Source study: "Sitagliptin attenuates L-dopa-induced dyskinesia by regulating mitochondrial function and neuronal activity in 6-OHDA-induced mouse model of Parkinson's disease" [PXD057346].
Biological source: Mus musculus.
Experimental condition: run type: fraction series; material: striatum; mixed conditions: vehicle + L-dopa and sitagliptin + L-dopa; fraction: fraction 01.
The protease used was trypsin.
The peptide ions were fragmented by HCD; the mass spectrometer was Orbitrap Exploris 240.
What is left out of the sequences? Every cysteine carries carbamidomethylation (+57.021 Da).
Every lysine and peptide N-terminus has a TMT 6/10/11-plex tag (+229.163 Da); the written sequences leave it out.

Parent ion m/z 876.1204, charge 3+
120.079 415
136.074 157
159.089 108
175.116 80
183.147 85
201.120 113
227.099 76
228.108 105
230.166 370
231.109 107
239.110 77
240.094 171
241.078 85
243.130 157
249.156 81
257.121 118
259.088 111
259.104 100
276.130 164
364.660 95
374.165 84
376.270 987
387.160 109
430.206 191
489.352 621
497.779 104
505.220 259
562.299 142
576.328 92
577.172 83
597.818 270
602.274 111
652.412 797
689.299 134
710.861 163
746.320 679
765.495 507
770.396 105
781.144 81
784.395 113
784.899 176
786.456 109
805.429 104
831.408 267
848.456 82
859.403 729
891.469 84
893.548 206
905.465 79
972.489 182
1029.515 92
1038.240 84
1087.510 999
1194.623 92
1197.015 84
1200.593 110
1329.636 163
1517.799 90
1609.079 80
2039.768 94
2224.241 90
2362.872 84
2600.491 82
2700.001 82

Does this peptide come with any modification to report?
Yes: deamidation on N8.

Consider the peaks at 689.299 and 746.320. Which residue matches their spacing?
Difference 57.021, in line with glycine (G) (residue mass 57.021).

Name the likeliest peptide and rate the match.
DCPSGILN[Deamidated]LEEFQQLYIK
Confidence: confident, 99%

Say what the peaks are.
  1087.510 b_8
  376.270 y_1
  652.412 y_3
  859.403 b_6
  746.320 b_5
  489.352 y_2
  765.495 y_4
  120.079 F immonium
  230.166 whole tag
  831.408 a_6
  505.220 b_2
  893.548 y_5
  972.489 b_7
  276.130 internal FQ
  1329.636 b_10
  243.130 internal LE
  136.074 Y immonium
  689.299 b_4
  257.121 internal QQ
  602.274 b_3
  259.088 internal EE
  1200.593 b_9
  576.328 y_7-NH3 2+
  241.078 internal EE-H2O

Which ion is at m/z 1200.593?
The annotation at m/z 1200.593 is b_9, which stands for the first 9 residues (DCPSGILNL), charge 1+.

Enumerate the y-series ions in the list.
y1, y2, y3, y4 and y5.

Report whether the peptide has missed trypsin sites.
Missed cleavages: none.

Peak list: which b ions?
b2, b3, b4, b5, b6, b7, b8, b9 and b10.